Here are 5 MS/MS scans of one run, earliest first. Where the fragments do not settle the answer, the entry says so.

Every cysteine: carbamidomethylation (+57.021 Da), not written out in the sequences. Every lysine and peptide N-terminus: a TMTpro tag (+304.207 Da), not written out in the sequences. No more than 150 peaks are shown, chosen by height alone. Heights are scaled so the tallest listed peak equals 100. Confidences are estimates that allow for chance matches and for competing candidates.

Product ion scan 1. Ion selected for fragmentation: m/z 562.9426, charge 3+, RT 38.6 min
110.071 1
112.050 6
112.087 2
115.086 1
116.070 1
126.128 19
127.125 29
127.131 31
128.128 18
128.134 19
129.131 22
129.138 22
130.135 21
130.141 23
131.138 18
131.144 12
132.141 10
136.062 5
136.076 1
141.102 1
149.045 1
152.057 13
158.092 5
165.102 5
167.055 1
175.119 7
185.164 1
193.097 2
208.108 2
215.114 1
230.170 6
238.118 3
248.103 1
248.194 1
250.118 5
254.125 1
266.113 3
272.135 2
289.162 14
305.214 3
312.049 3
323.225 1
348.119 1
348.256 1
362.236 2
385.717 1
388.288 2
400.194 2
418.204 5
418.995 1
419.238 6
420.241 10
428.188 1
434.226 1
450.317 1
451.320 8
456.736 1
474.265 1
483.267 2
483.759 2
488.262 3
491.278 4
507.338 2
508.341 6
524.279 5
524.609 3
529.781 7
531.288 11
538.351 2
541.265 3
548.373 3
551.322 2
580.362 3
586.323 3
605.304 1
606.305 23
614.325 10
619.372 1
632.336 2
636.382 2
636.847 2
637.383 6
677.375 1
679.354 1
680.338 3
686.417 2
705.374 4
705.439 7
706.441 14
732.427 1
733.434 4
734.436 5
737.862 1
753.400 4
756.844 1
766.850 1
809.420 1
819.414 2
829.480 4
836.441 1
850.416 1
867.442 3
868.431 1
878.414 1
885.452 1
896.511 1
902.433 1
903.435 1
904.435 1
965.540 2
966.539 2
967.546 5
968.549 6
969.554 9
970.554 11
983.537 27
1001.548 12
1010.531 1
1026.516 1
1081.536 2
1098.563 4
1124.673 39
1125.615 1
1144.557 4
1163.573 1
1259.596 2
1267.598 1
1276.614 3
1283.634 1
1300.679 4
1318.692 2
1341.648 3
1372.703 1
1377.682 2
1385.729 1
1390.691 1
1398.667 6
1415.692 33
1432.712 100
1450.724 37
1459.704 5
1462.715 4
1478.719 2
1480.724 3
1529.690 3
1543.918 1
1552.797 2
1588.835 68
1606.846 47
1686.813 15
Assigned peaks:
- 175.119: y1 +R
- 289.162: y3 +GG
- 418.204: y4 +E
- 531.288: y5 +L
- 541.265: y9²⁺
- 362.236: b1 +G
- 491.278: b2 +E
- 606.305: b3 +D
- 705.374: b4 +V
- 819.414: b5 +N
- 488.262: b6²⁺ +R
- 1398.667: b9 +T[Phospho]LE
- 158.092: y1-NH3
- 215.114: y2-NH3
- 272.135: y3-NH3
- 400.194: y4-H2O
- 614.325: y6-H3PO4
- 385.717: y7-H3PO4²⁺
- 983.537: y9-H3PO4
- 1098.563: y10-H3PO4
- 529.781: b7-H3PO4²⁺
- 586.323: b8-H3PO4²⁺
- 1300.679: b9-H3PO4
- 679.354: b10-H3PO4²⁺
- 677.375: a4
- 1686.813: precursor
- 112.087: immonium R-NH3
- 305.214: tag ion
- 126.128: reporter
- 127.125: reporter
- 127.131: reporter
- 128.128: reporter
- 128.134: reporter
- 129.131: reporter
- 129.138: reporter
- 130.135: reporter
- 130.141: reporter
- 131.138: reporter
- 131.144: reporter
- 132.141: reporter
Candidates:
  GEDVNRT[Phospho]LEGGR 99%
Formula: C59[13C]7H113N20[15N]2O27P
From protein: Myotrophin (Mtpn, P62774)
Taxon: Mus musculus

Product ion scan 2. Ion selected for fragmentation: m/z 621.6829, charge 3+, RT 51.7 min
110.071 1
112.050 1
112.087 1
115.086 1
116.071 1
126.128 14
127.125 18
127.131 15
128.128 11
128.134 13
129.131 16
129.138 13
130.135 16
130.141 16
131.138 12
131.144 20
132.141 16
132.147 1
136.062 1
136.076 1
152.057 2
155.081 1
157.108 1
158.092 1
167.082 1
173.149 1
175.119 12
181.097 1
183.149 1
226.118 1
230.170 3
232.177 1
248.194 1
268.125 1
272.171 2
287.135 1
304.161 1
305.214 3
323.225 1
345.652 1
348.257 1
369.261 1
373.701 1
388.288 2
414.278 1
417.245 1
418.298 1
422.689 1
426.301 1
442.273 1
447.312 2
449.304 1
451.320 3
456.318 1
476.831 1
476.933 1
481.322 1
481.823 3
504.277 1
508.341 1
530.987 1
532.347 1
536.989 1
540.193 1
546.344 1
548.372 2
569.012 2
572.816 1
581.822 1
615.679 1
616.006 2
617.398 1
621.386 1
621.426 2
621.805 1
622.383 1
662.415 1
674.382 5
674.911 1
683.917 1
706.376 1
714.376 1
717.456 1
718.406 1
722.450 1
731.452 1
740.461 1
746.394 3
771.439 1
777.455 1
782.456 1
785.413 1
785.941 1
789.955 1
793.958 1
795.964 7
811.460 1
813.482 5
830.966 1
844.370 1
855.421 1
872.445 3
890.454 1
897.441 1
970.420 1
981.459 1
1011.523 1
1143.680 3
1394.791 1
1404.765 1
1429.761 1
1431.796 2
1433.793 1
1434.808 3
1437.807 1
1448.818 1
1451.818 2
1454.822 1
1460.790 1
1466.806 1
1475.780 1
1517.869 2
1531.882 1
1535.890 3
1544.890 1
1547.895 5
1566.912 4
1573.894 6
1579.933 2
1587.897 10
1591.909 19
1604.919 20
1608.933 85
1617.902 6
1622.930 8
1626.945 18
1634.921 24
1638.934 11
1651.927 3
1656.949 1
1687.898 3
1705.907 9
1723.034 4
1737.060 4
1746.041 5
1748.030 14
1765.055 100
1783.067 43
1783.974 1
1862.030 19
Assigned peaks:
- 175.119: y1 +R
- 304.161: y2 +E
- 417.245: y3 +L
- 504.277: y4 +S
- 674.382: y6 +GL
- 970.420: y8 +S[Phospho]E
- 369.261: b1²⁺ +K
- 447.312: b2²⁺ +R
- 157.108: y1-H2O
- 158.092: y1-NH3
- 287.135: y2-NH3
- 785.413: y7-H2O
- 872.445: y8-H3PO4
- 481.823: b3-H3PO4²⁺
- 546.344: b4-H3PO4²⁺
- 1429.761: b7-NH3
- 674.911: b7-H3PO4²⁺
- 731.452: b8-H3PO4²⁺
- 771.439: b8-H2O²⁺
- 795.964: b9-H3PO4²⁺
- 615.679: precursor-H2O³⁺
- 616.006: precursor-NH3³⁺
- 112.087: immonium R-NH3
- 305.214: tag ion
- 126.128: reporter
- 127.125: reporter
- 127.131: reporter
- 128.128: reporter
- 128.134: reporter
- 129.131: reporter
- 129.138: reporter
- 130.135: reporter
- 130.141: reporter
- 131.138: reporter
- 131.144: reporter
- 132.141: reporter
- 132.147: reporter
Candidates:
  KRS[Phospho]EGLSLER 90%
Formula: C64[13C]14H138N19[15N]4O26P
From protein: Hepatoma-derived growth factor-related protein 2 (Hdgfl2, Q3UMU9)
Taxon: Mus musculus

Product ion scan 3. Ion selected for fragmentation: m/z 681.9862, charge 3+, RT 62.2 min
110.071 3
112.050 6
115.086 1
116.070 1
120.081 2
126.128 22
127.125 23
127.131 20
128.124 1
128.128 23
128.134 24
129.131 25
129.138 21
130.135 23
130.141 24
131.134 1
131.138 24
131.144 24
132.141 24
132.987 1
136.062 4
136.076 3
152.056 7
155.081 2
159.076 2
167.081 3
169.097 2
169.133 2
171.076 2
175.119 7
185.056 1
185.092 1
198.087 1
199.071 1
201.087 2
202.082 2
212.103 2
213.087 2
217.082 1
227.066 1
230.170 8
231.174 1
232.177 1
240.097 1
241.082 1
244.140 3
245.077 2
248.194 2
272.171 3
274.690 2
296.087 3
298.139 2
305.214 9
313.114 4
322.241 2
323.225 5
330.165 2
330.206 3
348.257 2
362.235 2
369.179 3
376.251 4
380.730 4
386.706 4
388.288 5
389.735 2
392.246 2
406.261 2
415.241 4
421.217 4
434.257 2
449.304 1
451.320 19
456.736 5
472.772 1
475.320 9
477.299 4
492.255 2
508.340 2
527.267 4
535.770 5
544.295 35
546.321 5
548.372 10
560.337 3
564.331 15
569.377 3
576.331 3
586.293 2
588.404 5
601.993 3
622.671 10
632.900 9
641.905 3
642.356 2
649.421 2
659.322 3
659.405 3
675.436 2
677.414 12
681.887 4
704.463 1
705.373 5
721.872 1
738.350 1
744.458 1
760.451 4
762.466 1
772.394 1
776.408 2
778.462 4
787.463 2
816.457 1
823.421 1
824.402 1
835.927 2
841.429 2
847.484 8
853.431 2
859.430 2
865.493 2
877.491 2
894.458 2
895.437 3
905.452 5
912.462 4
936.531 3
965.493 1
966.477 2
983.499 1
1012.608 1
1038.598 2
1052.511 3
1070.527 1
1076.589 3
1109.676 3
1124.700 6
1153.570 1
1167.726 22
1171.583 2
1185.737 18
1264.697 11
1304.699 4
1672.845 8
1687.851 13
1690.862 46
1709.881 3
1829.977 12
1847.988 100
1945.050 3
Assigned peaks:
- 175.119: y1 +R
- 406.261: b1 +T
- 477.299: b2 +A
- 564.331: b3 +S
- 677.414: b4 +L
- 778.462: b5 +T
- 865.493: b6 +S
- 936.531: b7 +A
- 244.140: y2-H3PO4
- 544.295: y5-H3PO4
- 659.322: y6-H3PO4
- 330.165: y6-H3PO4²⁺
- 386.706: y7-H3PO4²⁺
- 546.321: b3-H2O
- 659.405: b4-H2O
- 760.451: b5-H2O
- 847.484: b6-H2O
- 1076.589: b9-H3PO4
- 1304.699: b11-H3PO4
- 449.304: a2
- 649.421: a4
- 305.214: tag ion
- 126.128: reporter
- 127.125: reporter
- 127.131: reporter
- 128.124: reporter
- 128.128: reporter
- 128.134: reporter
- 129.131: reporter
- 129.138: reporter
- 130.135: reporter
- 130.141: reporter
- 131.134: reporter
- 131.138: reporter
- 131.144: reporter
- 132.141: reporter
Candidates:
  TASLTSAAS[Phospho]IDGSRS[Phospho]R 75%
  TASLTSAAS[Phospho]IDGS[Phospho]RSR 20%
Positional isomers that this scan does not fully resolve.
From protein: Protein NDRG2 (Ndrg2, Q9QYG0)
Taxon: Mus musculus

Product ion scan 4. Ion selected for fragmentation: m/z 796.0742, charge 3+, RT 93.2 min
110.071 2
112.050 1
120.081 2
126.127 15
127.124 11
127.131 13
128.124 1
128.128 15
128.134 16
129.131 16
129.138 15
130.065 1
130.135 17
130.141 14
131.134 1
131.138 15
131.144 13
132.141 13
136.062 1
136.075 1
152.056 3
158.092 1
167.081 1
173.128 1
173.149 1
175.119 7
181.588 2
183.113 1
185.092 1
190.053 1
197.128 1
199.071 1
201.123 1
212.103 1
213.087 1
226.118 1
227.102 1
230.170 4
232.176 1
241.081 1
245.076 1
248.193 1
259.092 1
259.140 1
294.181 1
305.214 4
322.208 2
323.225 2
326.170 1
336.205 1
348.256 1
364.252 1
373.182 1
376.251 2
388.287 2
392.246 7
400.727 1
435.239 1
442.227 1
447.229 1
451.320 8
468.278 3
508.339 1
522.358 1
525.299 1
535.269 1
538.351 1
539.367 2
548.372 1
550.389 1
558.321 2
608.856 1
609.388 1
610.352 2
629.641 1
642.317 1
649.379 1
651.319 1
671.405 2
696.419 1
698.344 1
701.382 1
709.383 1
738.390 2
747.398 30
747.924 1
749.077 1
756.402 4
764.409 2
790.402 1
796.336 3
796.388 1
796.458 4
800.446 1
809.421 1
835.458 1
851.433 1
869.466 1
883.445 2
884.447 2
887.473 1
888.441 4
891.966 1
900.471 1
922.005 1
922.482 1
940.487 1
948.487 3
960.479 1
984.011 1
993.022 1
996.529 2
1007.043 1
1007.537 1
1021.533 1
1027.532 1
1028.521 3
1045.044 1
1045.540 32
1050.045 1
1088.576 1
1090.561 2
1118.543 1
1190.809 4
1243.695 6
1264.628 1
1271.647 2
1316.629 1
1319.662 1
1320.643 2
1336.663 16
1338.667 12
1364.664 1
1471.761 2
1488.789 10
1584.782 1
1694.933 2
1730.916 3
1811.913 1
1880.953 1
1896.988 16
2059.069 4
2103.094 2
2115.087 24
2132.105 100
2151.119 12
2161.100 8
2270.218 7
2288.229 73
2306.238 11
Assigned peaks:
- 175.119: y1 +R
- 447.229: y4 +GNT
- 651.319: y6 +GF
- 764.409: y7 +L
- 851.433: y8 +S
- 948.487: y9 +P
- 1045.540: y10 +P
- 701.382: y13²⁺ +LSR
- 1488.789: y14 +S
- 809.421: y15²⁺ +E
- 1730.916: y16 +L
- 392.246: b1 +S
- 158.092: y1-NH3
- 259.140: y2-NH3
- 373.182: y3-NH3
- 1027.532: y10-H2O
- 1028.521: y10-NH3
- 1271.647: y12-NH3
- 1471.761: y14-NH3
- 900.471: y17-H3PO4²⁺
- 1896.988: y18-H3PO4
- 558.321: b3-H3PO4
- 671.405: b4-H3PO4
- 800.446: b5-H3PO4
- 887.473: b6-H3PO4
- 1243.695: b9-H3PO4
- 1694.933: b14-H3PO4
- 888.441: b14-NH3²⁺
- 1007.043: b17-H3PO4²⁺
- 364.252: a1
- 790.402: precursor-NH3³⁺
- 120.081: immonium F
- 305.214: tag ion
- 126.127: reporter
- 127.124: reporter
- 127.131: reporter
- 128.124: reporter
- 128.128: reporter
- 128.134: reporter
- 129.131: reporter
- 129.138: reporter
- 130.135: reporter
- 130.141: reporter
- 131.134: reporter
- 131.138: reporter
- 131.144: reporter
- 132.141: reporter
- 1007.537: b17-H3PO4²⁺ isotope
Candidates:
  SPS[Phospho]LESLSRPPSLGFGNTR 95%
Formula: C94[13C]7H166N27[15N]2O35P
From protein: Cytospin-B (Specc1, Q5SXY1)
Taxon: Mus musculus

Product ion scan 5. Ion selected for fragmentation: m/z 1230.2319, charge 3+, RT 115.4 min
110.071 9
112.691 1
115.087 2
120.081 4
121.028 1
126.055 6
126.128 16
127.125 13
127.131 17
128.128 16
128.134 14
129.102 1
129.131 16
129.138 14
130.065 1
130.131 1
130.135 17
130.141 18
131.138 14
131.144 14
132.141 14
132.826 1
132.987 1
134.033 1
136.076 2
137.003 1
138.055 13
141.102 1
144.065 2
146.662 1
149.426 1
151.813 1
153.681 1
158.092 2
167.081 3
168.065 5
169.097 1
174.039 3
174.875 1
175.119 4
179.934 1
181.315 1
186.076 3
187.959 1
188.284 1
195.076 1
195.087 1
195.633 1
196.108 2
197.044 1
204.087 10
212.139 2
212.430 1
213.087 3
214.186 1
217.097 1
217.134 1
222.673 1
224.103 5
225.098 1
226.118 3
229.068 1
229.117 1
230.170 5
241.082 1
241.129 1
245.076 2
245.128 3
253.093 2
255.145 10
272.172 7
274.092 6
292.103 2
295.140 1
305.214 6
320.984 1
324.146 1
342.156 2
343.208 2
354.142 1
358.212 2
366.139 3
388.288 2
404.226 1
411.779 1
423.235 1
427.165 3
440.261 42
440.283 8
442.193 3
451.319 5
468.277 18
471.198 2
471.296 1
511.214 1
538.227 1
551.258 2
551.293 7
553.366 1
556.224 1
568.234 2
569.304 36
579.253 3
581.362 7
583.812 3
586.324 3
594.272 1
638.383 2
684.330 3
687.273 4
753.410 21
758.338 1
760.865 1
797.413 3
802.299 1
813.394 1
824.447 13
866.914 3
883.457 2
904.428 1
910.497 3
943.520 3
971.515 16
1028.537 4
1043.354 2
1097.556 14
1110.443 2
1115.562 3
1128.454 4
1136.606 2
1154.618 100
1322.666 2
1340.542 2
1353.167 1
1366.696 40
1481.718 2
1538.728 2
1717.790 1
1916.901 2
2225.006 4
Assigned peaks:
- 175.119: y1 +R
- 272.172: y2 +P
- 343.208: y3 +A
- 440.261: y4 +P
- 569.304: y5 +E
- 684.330: y6 +D
- 797.413: y7 +L
- 910.497: y8 +L
- 1154.618: y10 +PF
- 1366.696: y12 +PD
- 1481.718: y13 +D
- 468.277: b1 +Y
- 581.362: b2 +L
- 638.383: b3 +G
- 753.410: b4 +D
- 824.447: b5 +A
- 971.515: b6 +F
- 1028.537: b7 +G
- 158.092: y1-NH3
- 255.145: y2-NH3
- 423.235: y4-NH3
- 551.293: y5-H2O
- 1136.606: y10-H2O
- 1097.556: b8-H3PO4
- 1322.666: b10-H3PO4
- 866.914: b14-H3PO4²⁺
- 2225.006: b18-H3PO4
- 440.283: a1
- 553.366: a2
- 943.520: a6
- 141.102: PA-CO internal
- 169.097: PA internal
- 195.087: HG internal
- 213.087: DP internal
- 217.134: PF-CO internal
- 225.098: DH-CO internal
- 226.118: PQ internal
- 229.117: LD internal
- 245.076: DE internal
- 245.128: PF internal
- 253.093: DH internal
- 342.156: HGF internal
- 354.142: TDH internal
- 358.212: PFL internal
- 442.193: PQTD internal
- 471.198: HGFE internal
- 471.296: PFLL internal
- 579.253: PQTDH internal
- 586.324: PFLLD internal
- 110.071: immonium H
- 120.081: immonium F
- 136.076: immonium Y
- 305.214: tag ion
- 126.128: reporter
- 127.125: reporter
- 127.131: reporter
- 128.128: reporter
- 128.134: reporter
- 129.131: reporter
- 129.138: reporter
- 130.131: reporter
- 130.135: reporter
- 130.141: reporter
- 131.138: reporter
- 131.144: reporter
- 132.141: reporter
Candidates:
  YLGDAFGS[Phospho]PQTDHGFETDPDPFLLDEPAPR 70%
  YLGDAFGSPQT[Phospho]DHGFETDPDPFLLDEPAPR 20%
Positional isomers that this scan does not fully resolve.
From protein: Zinc finger protein 395 (Zfp395, E9Q5N9)
Taxon: Mus musculus

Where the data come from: The sample was taken from Mus musculus. For digestion, trypsin was used. Note that the instrument was Orbitrap Fusion Lumos.